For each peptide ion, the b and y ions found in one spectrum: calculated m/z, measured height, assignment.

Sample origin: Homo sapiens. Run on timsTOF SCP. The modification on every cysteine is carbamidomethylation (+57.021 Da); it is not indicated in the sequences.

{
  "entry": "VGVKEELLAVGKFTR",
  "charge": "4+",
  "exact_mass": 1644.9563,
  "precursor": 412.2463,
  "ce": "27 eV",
  "peakList": [[276.1666, 0.38, "y2"], [276.1686, 0.43, "y4 2+"], [304.6794, 0.56, "y5 2+"], [321.6765, 0.37, "b6 2+"], [423.2350, 0.42, "y3"], [446.2742, 0.57, "y8 2+"], [513.3031, 0.33, "b5"], [551.3300, 0.38, "y4"], [608.3515, 0.31, "y5"], [642.3457, 0.27, "b6"], [695.9062, 0.47, "y12 2+"], [707.4199, 0.30, "y6"], [778.4570, 1.00, "y7"], [891.5411, 0.51, "y8"]]
}

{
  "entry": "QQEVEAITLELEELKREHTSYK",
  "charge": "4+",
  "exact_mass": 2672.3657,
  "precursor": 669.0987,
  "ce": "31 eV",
  "peakList": [[257.1244, 0.61, "b2"], [498.2558, 0.74, "y4"], [524.7803, 0.27, "y8 2+"], [581.3224, 0.54, "y9 2+"], [614.2780, 0.47, "b5"], [645.8437, 0.99, "y10 2+"], [685.3151, 0.64, "b6"], [710.3650, 0.95, "y11 2+"], [766.9070, 0.78, "y12 2+"], [831.4283, 0.68, "y13 2+"], [887.9703, 0.64, "y14 2+"], [899.4469, 0.36, "b8"], [938.4942, 1.00, "y15 2+"], [1048.5535, 0.27, "y8"], [1095.0760, 0.59, "y18 2+"]]
}

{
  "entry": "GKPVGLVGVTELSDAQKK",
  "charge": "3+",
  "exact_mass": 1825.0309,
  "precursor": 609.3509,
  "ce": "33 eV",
  "peakList": [[295.1689, 0.05, "y5 2+"], [338.6848, 0.62, "y6 2+"], [395.2269, 0.27, "y7 2+"], [459.7482, 0.52, "y8 2+"], [474.3035, 0.51, "y4"], [510.2720, 0.47, "y9 2+"], [552.3504, 0.40, "b6"], [589.3304, 0.35, "y5"], [637.8512, 0.64, "y12 2+"], [651.4188, 0.16, "b7"], [676.3624, 0.86, "y6"], [694.3932, 0.38, "y13 2+"], [708.4403, 0.41, "b8"], [722.9039, 0.42, "y14 2+"], [789.4465, 0.60, "y7"], [807.5087, 0.38, "b9"], [820.9645, 1.00, "y16 2+"], [908.5564, 0.49, "b10"], [918.4891, 0.19, "y8"], [1019.5367, 0.45, "y9"], [1037.5990, 0.46, "b11"], [1118.6052, 0.42, "y10"], [1175.6266, 0.26, "y11"], [1551.8376, 0.05, "b16"]]
}

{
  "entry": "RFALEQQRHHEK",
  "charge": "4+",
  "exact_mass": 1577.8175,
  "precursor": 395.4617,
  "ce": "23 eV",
  "peakList": [[276.1554, 0.12, "y2"], [304.1768, 0.51, "b2"], [353.6908, 0.18, "y5 2+"], [375.2139, 1.00, "b3"], [413.2143, 0.23, "y3"], [417.7201, 0.17, "y6 2+"], [481.7494, 0.27, "y7 2+"], [488.2980, 0.83, "b4"], [515.2831, 0.30, "b8 2+"], [546.2707, 0.67, "y8 2+"], [550.2732, 0.23, "y4"], [583.8125, 0.23, "b9 2+"], [602.8127, 0.22, "y9 2+"], [617.3406, 0.11, "b5"], [652.3420, 0.21, "b10 2+"], [706.3743, 0.13, "y5"], [711.8655, 0.22, "y11 2+"], [745.3992, 0.16, "b6"], [834.4329, 0.08, "y6"], [873.4577, 0.12, "b7"], [962.4915, 0.08, "y7"], [1029.5588, 0.04, "b8"]]
}

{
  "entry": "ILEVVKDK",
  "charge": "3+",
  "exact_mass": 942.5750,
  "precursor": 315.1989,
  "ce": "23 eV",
  "peakList": [[227.1754, 0.33, "b2"], [262.1397, 0.39, "y2"], [356.2180, 0.23, "b3"], [390.2347, 0.62, "y3"], [489.3031, 1.00, "y4"], [588.3715, 0.55, "y5"], [717.4141, 0.46, "y6"]]
}

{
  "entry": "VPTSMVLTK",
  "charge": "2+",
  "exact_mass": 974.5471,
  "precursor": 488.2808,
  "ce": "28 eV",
  "peakList": [[361.2445, 0.64, "y3"], [460.3130, 0.51, "y4"], [516.2487, 0.66, "b5"], [615.3171, 0.32, "b6"], [678.3855, 1.00, "y6"], [779.4332, 0.70, "y7"], [876.4859, 0.31, "y8"]]
}

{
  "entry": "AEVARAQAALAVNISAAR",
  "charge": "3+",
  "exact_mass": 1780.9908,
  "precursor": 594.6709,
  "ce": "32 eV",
  "peakList": [[365.7140, 0.45, "y7 2+"], [399.2169, 0.42, "b8 2+"], [404.2252, 0.43, "y4"], [434.7354, 0.52, "b9 2+"], [491.2774, 0.45, "b10 2+"], [517.3093, 0.36, "y5"], [527.2936, 0.35, "b5"], [598.3307, 0.27, "b6"], [631.3522, 1.00, "y6"], [633.3517, 0.26, "b13 2+"], [706.4100, 0.42, "y14 2+"], [726.3893, 0.55, "b7"], [730.4206, 0.37, "y7"], [791.4628, 0.31, "y16 2+"], [797.4265, 0.26, "b8"], [801.4577, 0.41, "y8"], [868.4636, 0.52, "b9"], [914.5418, 0.39, "y9"], [981.5476, 0.19, "b10"], [1052.5847, 0.33, "b11"], [1265.6960, 0.27, "b13"]]
}

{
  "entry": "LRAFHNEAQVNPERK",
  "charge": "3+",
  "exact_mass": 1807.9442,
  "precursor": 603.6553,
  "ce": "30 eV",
  "peakList": [[265.1583, 0.39, "y4 2+"], [303.2139, 0.22, "y2"], [370.2036, 0.63, "b6 2+"], [432.2565, 0.42, "y3"], [434.7249, 1.00, "b7 2+"], [470.2434, 0.39, "b8 2+"], [471.2618, 0.18, "y8 2+"], [488.2980, 0.20, "b4"], [529.3093, 0.53, "y4"], [534.2727, 0.75, "b9 2+"], [535.7831, 0.27, "y9 2+"], [583.8069, 0.42, "b10 2+"], [592.8046, 0.31, "y10 2+"], [625.3569, 0.51, "b5"], [640.8284, 0.76, "b11 2+"], [643.3522, 0.57, "y5"], [739.3998, 0.16, "b6"], [742.4206, 0.22, "y6"], [868.4424, 0.16, "b7"], [870.4792, 0.70, "y7"], [939.4796, 0.25, "b8"], [941.5163, 0.24, "y8"], [1067.5381, 0.16, "b9"], [1070.5588, 0.15, "y9"]]
}

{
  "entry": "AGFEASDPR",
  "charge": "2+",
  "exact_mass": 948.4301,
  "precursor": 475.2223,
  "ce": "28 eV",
  "peakList": [[272.1717, 0.64, "y2"], [405.1768, 1.00, "b4"], [474.2307, 0.67, "y4"], [545.2678, 0.58, "y5"], [674.3104, 0.98, "y6"], [821.3788, 0.35, "y7"], [878.4003, 0.55, "y8"]]
}

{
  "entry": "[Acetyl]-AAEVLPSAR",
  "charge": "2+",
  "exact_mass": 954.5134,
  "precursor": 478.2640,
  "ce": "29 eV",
  "peakList": [[314.1347, 0.53, "b3"], [333.1881, 0.12, "y3"], [413.2031, 0.12, "b4"], [430.2408, 1.00, "y4"], [526.2872, 0.26, "b5"], [543.3250, 0.69, "y5"], [642.3933, 0.35, "y6"], [771.4359, 0.10, "y7"], [842.4730, 0.25, "y8"]]
}

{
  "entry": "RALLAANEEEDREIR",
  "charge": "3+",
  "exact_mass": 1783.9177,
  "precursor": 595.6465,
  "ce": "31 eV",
  "peakList": [[288.2030, 0.95, "y2"], [341.2296, 0.59, "b3"], [454.3136, 0.50, "b4"], [473.7331, 1.00, "y7 2+"], [525.3508, 0.79, "b5"], [596.3879, 0.48, "b6"], [666.3129, 0.50, "y11 2+"], [684.8469, 0.64, "b12 2+"], [710.4308, 0.58, "b7"], [722.8550, 0.67, "y12 2+"], [749.3682, 0.88, "b13 2+"], [779.3970, 0.93, "y13 2+"], [805.9103, 0.33, "b14 2+"], [814.9155, 0.73, "y14 2+"], [839.4734, 0.16, "b8"]]
}

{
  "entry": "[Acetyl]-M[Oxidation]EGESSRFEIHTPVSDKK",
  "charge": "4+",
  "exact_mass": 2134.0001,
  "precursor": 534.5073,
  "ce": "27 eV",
  "peakList": [[275.2078, 0.85, "y2"], [319.0958, 0.48, "b2"], [337.1976, 0.99, "y6 2+"], [387.7214, 0.83, "y7 2+"], [456.2509, 0.60, "y8 2+"], [477.2667, 0.78, "y4"], [512.7929, 0.88, "y9 2+"], [576.3351, 0.83, "y5"], [650.8484, 1.00, "y11 2+"], [673.3879, 0.97, "y6"], [774.4356, 0.48, "y7"], [815.9310, 0.15, "y14 2+"], [880.4523, 0.47, "y15 2+"]]
}

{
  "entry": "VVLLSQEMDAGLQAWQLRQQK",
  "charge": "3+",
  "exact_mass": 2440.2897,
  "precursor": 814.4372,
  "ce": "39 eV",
  "peakList": [[275.1714, 0.39, "y2"], [312.2282, 0.54, "b3"], [493.7802, 0.75, "y7 2+"], [559.3311, 0.50, "y4"], [672.4152, 0.06, "y5"], [678.3807, 1.00, "y11 2+"], [800.4737, 0.23, "y6"], [836.9330, 0.64, "y14 2+"], [901.4543, 0.05, "y15 2+"], [965.4836, 0.69, "y16 2+"], [1008.9996, 0.43, "y17 2+"], [1065.5416, 0.44, "y18 2+"], [1541.8184, 0.23, "y13"]]
}

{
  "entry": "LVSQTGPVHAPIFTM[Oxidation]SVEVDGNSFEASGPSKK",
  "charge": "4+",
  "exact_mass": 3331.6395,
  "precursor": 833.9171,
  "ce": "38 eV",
  "peakList": [[213.1598, 0.45, "b2"], [275.2078, 0.91, "y2"], [428.2504, 0.27, "b4"], [495.7720, 0.61, "b10 2+"], [516.3140, 0.55, "y5"], [529.2980, 0.33, "b5"], [586.3195, 0.49, "b6"], [603.3461, 0.30, "y6"], [604.7990, 1.00, "y12 2+"], [674.3832, 0.24, "y7"], [683.3723, 0.22, "b7"], [711.8466, 0.68, "y14 2+"], [869.4182, 0.51, "y17 2+"], [942.9359, 0.48, "y18 2+"], [950.4942, 0.40, "y9"], [1365.6576, 0.45, "b26 2+"], [1422.6859, 0.08, "y14"], [1551.7285, 0.27, "y15"]]
}